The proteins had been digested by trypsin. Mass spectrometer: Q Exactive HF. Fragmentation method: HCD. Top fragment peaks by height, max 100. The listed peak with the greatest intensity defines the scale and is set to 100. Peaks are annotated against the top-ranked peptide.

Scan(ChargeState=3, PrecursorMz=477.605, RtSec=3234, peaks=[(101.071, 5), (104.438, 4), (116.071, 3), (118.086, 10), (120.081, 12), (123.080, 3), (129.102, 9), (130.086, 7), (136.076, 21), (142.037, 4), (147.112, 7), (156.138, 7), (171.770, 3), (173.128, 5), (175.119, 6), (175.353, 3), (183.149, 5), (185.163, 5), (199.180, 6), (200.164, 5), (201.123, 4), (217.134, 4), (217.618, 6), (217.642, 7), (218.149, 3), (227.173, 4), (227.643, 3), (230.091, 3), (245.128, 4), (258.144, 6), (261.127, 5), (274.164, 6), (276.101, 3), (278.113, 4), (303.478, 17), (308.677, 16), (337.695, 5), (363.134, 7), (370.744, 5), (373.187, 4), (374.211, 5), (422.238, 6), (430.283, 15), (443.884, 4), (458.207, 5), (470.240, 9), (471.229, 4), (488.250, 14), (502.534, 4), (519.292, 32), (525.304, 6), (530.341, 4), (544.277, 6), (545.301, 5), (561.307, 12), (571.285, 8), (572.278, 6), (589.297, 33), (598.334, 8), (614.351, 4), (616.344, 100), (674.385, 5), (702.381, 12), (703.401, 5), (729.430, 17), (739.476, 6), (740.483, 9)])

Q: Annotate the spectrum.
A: 616.344 [y5], 589.297 [b5], 519.292 [y4], 729.430 [y6], 308.677 [y5++], 702.381 [b6], 561.307 [a5], 120.081 [immonium F], 129.102 [y1-H2O], 470.240 [internal PPFQ], 571.285 [b5-H2O], 147.112 [y1], 130.086 [y1-NH3], 363.134 [internal SQM(ox)], 572.278 [b5-NH3], 525.304 [b5-CH4SO], 258.144 [y2-NH3], 199.180 [internal LI-CO], 422.238 [y3], 374.211 [internal M(ox)LI], 674.385 [a6], 101.071 [immonium Q], 173.128 [a2], 261.127 [internal M(ox)L], 458.207 [b4-H2O], 217.134 [internal PF-CO], 201.123 [b2], 245.128 [internal PF], 373.187 [internal PFQ], 227.173 [internal LI], 276.101 [internal QM(ox)]

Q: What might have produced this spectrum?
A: ISQM(ox)LILPPFQK, 99%

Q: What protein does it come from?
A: Histone acetyltransferase type B catalytic subunit (Q4QQC4), residues 225 to 236 (shared; other genes: 1).

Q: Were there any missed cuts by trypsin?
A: Missed cleavages: none.

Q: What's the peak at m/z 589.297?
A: m/z 589.297 is due to b5, that is, the first 5 residues (ISQML), charge 1+.